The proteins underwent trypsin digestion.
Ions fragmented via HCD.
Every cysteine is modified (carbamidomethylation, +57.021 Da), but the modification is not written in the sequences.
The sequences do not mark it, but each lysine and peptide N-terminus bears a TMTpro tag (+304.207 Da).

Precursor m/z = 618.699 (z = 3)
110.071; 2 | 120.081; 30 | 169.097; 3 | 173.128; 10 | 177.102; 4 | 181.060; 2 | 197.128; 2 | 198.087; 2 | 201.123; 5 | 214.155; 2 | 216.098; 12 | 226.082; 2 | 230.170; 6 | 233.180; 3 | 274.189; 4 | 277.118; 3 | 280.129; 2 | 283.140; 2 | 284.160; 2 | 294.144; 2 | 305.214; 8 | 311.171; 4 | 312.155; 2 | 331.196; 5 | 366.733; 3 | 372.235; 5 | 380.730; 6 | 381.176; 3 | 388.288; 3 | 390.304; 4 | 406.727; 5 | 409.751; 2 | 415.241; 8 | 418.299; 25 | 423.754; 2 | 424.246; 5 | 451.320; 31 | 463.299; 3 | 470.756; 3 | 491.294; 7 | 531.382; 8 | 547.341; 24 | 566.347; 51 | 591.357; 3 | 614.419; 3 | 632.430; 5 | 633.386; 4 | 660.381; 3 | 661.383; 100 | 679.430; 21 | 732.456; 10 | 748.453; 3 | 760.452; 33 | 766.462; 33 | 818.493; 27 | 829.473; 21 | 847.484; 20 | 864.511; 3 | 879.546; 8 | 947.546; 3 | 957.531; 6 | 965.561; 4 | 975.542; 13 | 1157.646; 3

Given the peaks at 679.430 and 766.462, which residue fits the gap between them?
Difference 87.032, in line with serine (S) (residue mass 87.032).

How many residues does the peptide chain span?
The peptide has 11 residues.

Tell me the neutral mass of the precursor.
Taking the proton mass 1.00728 off the m/z and then multiplying by 3 gives 1853.075 Da.

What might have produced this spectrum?
LENVSQLSLDK (99%)

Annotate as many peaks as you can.
451.320 = y1; 566.347 = y2; 679.430 = y3; 766.462 = y4; 879.546 = y5; 418.299 = b1; 547.341 = b2; 661.383 = b3; 760.452 = b4; 847.484 = b5; 975.542 = b6; 748.453 = y4-H2O; 829.473 = b5-H2O; 957.531 = b6-H2O; 1157.646 = b8-H2O; 390.304 = a1; 633.386 = a3; 732.456 = a4; 947.546 = a6; 173.128 = int. LS-CO; 198.087 = int. SQ-H2O; 201.123 = int. LS; 216.098 = int. SQ; 305.214 = cleaved tag